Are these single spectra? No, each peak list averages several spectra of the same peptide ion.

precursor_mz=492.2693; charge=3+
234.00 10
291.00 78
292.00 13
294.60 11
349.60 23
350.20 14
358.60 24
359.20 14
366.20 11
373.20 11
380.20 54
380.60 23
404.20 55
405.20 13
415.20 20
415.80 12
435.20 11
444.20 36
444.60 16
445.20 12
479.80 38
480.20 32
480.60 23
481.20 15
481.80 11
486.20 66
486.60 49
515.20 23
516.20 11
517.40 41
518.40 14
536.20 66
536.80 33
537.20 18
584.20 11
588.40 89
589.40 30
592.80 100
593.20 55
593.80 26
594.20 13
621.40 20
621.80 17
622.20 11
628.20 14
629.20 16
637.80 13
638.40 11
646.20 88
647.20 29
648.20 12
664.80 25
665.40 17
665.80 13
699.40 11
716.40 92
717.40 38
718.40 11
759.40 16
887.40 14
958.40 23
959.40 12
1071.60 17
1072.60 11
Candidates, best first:
  LSADQMLQALLGSK [firm, 99%]
PTMs: none | Calculated mass: 1473.7861 Da | Share of listed intensity explained: 69% | Order not fixed by the main ion series: L1-S2, A3-Q5
Identified fragments: {"y2": 234.00, "y3": 291.00, "y6++": 294.60, "y7++": 358.60, "b7++": 380.20, "y4": 404.20, "y4 13C": 405.20, "y8++": 415.20, "b8-H2O++": 435.20, "b8++": 444.20, "b9++": 479.80, "p-H2O+++": 486.20, "b5": 515.20, "b5 13C": 516.20, "y5": 517.40, "y5 13C": 518.40, "b10++": 536.20, "y6": 588.40, "y6 13C": 589.40, "b11++": 592.80, "b12++": 621.40, "b6-H2O": 628.20, "y12++": 637.80, "b6": 646.20, "b6 13C": 647.20, "b13++": 664.80, "y7-NH3": 699.40, "y7": 716.40, "y7 13C": 717.40, "b7": 759.40, "b8": 887.40, "b9": 958.40, "b9 13C": 959.40, "b10": 1071.60, "b10 13C": 1072.60}

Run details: This one is from Danio rerio. These are CID spectra. The fragment scans are low resolution (about ±0.5 m/z).